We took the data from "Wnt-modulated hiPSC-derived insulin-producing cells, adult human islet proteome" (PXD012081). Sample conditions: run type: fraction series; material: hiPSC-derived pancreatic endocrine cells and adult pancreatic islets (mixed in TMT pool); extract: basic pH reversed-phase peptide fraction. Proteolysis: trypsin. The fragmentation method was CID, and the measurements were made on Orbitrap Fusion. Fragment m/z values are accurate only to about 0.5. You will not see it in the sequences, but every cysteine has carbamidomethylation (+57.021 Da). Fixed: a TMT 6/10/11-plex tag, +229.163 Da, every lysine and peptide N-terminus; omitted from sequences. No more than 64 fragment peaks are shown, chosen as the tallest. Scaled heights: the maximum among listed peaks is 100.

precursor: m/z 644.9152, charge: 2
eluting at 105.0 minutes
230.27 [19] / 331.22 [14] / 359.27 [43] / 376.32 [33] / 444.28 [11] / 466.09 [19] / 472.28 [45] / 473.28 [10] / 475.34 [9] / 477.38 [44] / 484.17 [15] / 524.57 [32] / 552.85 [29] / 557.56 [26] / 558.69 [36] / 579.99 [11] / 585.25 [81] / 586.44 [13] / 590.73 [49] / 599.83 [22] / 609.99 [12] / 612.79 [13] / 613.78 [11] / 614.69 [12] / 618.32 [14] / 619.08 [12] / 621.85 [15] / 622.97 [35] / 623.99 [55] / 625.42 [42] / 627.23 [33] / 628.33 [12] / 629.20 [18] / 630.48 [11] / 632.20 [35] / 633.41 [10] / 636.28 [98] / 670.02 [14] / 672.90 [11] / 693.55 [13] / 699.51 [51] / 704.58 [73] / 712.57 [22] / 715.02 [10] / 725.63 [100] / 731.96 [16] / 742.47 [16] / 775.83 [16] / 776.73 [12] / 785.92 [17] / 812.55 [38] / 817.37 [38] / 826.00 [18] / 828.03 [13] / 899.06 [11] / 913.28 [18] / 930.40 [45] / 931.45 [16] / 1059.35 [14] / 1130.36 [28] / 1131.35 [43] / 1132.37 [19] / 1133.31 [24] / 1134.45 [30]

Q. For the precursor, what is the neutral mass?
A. Applying (m/z − 1.00728) × 2 yields 1287.816 Da.

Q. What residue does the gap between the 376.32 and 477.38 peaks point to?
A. The residue mass of threonine (T) is 101.05, which matches the gap of 101.06.

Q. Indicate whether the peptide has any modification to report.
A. No, none to report.

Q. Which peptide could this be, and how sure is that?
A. ELLNLTK
Assignment confidence: very high

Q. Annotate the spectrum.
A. 376.32 is y1 | 477.38 is y2 | 590.73 is y3 | 704.58 is y4 | 817.37 is y5 | 930.40 is y6 | 466.09 is y6++ | 359.27 is b1 | 472.28 is b2 | 585.25 is b3 | 699.51 is b4 | 812.55 is b5 | 331.22 is a1 | 444.28 is a2 | 557.56 is a3 | 636.28 is precursor-H2O++ | 473.28 is b2 13C | 586.44 is b3 13C | 931.45 is y6 13C

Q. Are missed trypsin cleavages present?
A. Count: 0.